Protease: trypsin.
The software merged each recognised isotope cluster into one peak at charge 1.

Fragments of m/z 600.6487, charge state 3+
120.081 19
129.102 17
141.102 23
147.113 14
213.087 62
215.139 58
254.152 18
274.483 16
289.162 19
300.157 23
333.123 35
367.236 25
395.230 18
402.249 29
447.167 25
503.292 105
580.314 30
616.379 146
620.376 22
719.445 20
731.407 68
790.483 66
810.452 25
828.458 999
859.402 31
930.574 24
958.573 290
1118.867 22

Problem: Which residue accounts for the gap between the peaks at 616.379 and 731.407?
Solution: For a gap of 115.028, the match is aspartate (D), with residue mass 115.027.

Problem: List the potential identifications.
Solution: EGLINAM(ox)NIPDLTIGGR
Match confidence: 0.99

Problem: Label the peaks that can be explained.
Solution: 213.087 is PD internal | 215.139 is LT internal | 289.162 is y3 | 300.157 is b3 | 333.123 is NAM(ox) internal | 395.230 is b4-H2O | 402.249 is y4 | 447.167 is NAM(ox)N internal | 503.292 is y5 | 580.314 is b6-H2O | 616.379 is y6 | 731.407 is y7 | 810.452 is y8-H2O | 828.458 is y8 | 859.402 is b8

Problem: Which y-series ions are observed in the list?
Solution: y3, y4, y5, y6, y7 and y8.